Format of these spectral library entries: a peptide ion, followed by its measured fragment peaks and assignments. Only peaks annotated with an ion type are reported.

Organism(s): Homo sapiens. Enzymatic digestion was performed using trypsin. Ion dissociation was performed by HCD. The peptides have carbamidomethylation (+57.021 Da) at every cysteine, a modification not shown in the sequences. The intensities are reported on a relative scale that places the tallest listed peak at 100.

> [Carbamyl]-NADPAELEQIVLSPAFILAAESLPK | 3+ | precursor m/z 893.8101
229.092 -> 44 b2 / 244.165 -> 51 y2 / 256.128 -> 11 internal SPA / 298.139 -> 61 internal PAE / 316.163 -> 14 internal PAF / 327.093 -> 13 b3-NH3 /
344.119 -> 31 b3 / 371.191 -> 20 internal LEQ / 411.224 -> 25 internal PAEL / 441.171 -> 12 b4 / 540.266 -> 26 internal PAELE / 573.327 -> 21 y5 /
628.863 -> 20 y12^2 / 641.251 -> 23 b6 / 644.357 -> 29 y6 / 668.321 -> 63 internal PAELEQ / 715.395 -> 35 y7 / 828.484 -> 52 y8 /
941.563 -> 12 y9 / 1124.521 -> 22 b10 / 1256.716 -> 100 y12 / 1343.751 -> 70 y13 / 1456.832 -> 52 y14 / 1555.902 -> 40 y15
Reliability: 0.99

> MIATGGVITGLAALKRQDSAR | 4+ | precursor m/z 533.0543
131.083 -> 2 internal TG-CO / 145.098 -> 5 internal AT-CO / 159.077 -> 4 internal TG / 173.093 -> 5 internal AT / 175.120 -> 22 y1 / 214.120 -> 3 internal GGV /
216.099 -> 6 y4-NH3^2 / 217.138 -> 100 a2 / 245.133 -> 18 b2 / 287.136 -> 6 internal ATGG / 315.167 -> 5 internal TGGV / 333.190 -> 42 y3 /
522.802 -> 6 y9^2 / 558.320 -> 15 y10^2 / 614.861 -> 5 y11^2 / 643.372 -> 41 y12^2 / 684.896 -> 5 y13-H2O^2 / 693.898 -> 77 y13^2 /
750.440 -> 72 y14^2 / 799.978 -> 6 y15^2 / 828.487 -> 13 y16^2 / 847.988 -> 4 y17-H2O^2 / 856.995 -> 28 y17^2
Reliability: 0.99